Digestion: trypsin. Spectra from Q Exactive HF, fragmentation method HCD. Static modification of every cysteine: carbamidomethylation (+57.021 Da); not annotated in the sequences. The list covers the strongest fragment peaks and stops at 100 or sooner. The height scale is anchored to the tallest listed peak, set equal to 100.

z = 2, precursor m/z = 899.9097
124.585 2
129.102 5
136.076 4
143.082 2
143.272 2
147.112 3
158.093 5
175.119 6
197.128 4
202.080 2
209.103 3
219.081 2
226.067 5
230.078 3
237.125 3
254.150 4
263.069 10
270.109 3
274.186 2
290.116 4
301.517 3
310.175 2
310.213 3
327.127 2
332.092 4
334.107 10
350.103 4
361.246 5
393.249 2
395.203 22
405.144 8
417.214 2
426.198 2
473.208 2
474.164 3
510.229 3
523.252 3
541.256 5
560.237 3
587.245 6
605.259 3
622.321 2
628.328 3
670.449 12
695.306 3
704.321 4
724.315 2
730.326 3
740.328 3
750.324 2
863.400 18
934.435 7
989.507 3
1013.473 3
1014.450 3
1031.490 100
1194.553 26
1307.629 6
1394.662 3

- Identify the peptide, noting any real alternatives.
  1. AAM[Oxidation]DSLYPAPAGQDGYR: 0.99

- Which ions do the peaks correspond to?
  immonium Y = 136.076 | b2 = 143.082 | y1-NH3 = 158.093 | y1 = 175.119 | AM[Oxidation] internal = 219.081 | M[Oxidation]D internal = 263.069 | b3 = 290.116 | M[Oxidation]DS-H2O internal = 332.092 | AM[Oxidation]D internal = 334.107 | M[Oxidation]DS internal = 350.103 | y3 = 395.203 | b4 = 405.144 | b5-H2O = 474.164 | y4 = 510.229 | b6-H2O = 587.245 | b6 = 605.259 | y6 = 695.306 | b7-CH4SO = 704.321 | y8 = 863.400 | y9 = 934.435 | y10-H2O = 1013.473 | y10 = 1031.490 | y11 = 1194.553 | y12 = 1307.629 | y13 = 1394.662

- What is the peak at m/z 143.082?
  The signal at m/z 143.082 is annotated b2: the first 2 residues (AA), charge 1+.